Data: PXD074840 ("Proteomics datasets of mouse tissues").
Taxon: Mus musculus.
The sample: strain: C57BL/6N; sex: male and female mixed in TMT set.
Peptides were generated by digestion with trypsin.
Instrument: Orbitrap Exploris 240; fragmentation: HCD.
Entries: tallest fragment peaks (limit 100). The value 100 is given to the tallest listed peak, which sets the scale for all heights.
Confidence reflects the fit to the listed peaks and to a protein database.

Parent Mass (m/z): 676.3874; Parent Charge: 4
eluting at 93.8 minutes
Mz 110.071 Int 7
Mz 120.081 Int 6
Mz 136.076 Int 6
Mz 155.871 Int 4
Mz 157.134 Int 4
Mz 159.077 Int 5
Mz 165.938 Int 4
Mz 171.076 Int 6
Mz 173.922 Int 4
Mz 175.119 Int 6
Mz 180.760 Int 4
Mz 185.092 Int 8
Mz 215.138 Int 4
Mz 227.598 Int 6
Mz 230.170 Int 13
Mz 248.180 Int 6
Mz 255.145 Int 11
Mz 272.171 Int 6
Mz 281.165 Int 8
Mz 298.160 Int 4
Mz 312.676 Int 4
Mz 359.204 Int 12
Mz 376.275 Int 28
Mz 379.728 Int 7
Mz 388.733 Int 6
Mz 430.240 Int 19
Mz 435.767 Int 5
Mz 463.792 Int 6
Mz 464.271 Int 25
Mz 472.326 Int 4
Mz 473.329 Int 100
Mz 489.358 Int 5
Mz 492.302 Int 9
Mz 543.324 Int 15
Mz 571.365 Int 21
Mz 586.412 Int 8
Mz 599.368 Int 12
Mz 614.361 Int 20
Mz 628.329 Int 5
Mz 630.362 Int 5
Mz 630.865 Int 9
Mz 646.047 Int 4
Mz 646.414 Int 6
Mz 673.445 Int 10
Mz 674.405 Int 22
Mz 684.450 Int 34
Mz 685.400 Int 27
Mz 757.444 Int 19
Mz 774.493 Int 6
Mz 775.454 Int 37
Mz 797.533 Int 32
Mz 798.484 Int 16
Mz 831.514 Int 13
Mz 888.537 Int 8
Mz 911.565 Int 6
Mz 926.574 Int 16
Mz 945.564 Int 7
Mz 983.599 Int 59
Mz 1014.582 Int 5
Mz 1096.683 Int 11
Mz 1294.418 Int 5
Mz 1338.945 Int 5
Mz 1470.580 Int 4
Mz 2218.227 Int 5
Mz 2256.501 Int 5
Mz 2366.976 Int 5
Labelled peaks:
- imm. Y, 136.076
- y1, 175.119
- intact tag, 230.170
- y2-NH3, 255.145
- y2, 272.171
- y3, 359.204
- y4, 430.240
- b2, 464.271
- y5, 543.324
- y6, 614.361
- a4, 646.414
- b4, 674.405
- y7, 685.400
- b5-H2O, 757.444
- b5, 775.454
- y8, 798.484
- b6, 888.537
- y9, 911.565
- b7, 945.564
- b8-H2O, 1014.582
Potential peptides:
1. [TMT6plex]-AYPLTLGSNIGTTTTAILAALASPR	0.99
Modified residues: a TMT 6/10/11-plex tag on the N-terminus | Calculated mass: 2701.5217 Da | Explained intensity: 35% | Bond coverage: 14 of 24 | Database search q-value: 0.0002 | Protein match: Sodium-dependent phosphate transport protein 2A (Slc34a1, Q60825) | Organism: Mus musculus